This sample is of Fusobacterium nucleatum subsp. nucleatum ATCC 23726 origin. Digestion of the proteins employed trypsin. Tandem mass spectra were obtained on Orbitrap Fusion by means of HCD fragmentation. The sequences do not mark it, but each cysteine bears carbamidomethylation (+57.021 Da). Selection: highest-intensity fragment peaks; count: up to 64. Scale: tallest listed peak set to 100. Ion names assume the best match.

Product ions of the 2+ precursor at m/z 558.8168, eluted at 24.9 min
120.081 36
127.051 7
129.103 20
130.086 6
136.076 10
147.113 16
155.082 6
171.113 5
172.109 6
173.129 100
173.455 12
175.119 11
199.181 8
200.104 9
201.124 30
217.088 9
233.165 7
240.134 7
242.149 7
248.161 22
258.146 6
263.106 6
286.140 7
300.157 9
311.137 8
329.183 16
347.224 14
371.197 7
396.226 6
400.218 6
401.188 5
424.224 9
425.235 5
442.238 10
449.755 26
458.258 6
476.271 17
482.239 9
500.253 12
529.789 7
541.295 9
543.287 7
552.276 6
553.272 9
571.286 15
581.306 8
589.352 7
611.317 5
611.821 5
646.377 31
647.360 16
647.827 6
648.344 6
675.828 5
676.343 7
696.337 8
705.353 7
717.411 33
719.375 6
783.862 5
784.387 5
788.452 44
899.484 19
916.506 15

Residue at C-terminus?
Lysine, symbol K.

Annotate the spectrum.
{"y1": 147.113, "y2": 248.161, "y3": 347.224, "y4": 476.271, "y5": 589.352, "y6": 646.377, "y7": 717.411, "y8": 788.452, "y9": 916.506, "b2": 201.124, "b3": 329.183, "b4": 400.218, "y1-H2O": 129.103, "y1-NH3": 130.086, "y4-H2O": 458.258, "y9-NH3": 899.484, "y9-H2O²⁺": 449.755, "a2": 173.129, "int GL": 171.113, "int QA-CO": 172.109, "int QA": 200.104, "int LQ": 242.149, "int GLE": 300.157}

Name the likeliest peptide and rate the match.
SLQAAGLEVTK
Conf.: 0.99

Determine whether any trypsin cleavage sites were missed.
None.

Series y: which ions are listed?
y1, y2, y3, y4, y5, y6, y7, y8 and y9.